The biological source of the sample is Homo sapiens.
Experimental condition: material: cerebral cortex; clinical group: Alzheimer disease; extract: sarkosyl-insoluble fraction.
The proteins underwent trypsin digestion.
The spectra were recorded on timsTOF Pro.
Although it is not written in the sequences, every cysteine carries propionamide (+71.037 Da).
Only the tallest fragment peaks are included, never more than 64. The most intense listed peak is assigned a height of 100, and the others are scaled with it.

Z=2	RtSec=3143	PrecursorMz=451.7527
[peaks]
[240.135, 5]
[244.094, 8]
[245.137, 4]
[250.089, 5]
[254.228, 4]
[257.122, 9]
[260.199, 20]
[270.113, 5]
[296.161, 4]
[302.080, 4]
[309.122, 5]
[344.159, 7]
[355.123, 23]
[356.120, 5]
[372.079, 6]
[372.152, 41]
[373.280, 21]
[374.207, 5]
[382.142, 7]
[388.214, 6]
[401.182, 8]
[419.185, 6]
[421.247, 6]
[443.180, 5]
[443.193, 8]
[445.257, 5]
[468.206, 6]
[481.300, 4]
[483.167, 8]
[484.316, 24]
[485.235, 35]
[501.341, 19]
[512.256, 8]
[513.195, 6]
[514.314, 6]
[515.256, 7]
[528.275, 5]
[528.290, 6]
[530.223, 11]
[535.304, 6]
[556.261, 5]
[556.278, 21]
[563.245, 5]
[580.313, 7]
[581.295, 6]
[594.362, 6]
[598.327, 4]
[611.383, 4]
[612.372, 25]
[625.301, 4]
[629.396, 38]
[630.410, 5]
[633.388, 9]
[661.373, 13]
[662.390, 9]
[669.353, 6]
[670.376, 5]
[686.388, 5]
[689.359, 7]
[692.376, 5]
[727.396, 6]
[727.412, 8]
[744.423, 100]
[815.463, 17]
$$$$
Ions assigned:
y2	260.199
y3	373.280
y4	501.341
y5	629.396
y6	744.423
y7	815.463
b5	530.223
y4-NH3	484.316
y5-NH3	612.372
y6-NH3	727.396
b5-NH3	513.195
b6-H2O	625.301
internal DQ	244.094
internal DQQ	372.152
internal DQQL	485.235
Potential peptides:
#1 SADQQLIK: 99%
Formula: C38H67N11O14
Monoisotopic mass: 901.4869 Da
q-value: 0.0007
Protein: Collagen alpha-1(XXV) chain (COL25A1, Q9BXS0)
Location: 176-183
Organism: Homo sapiens
Termini: one end was not made by the enzyme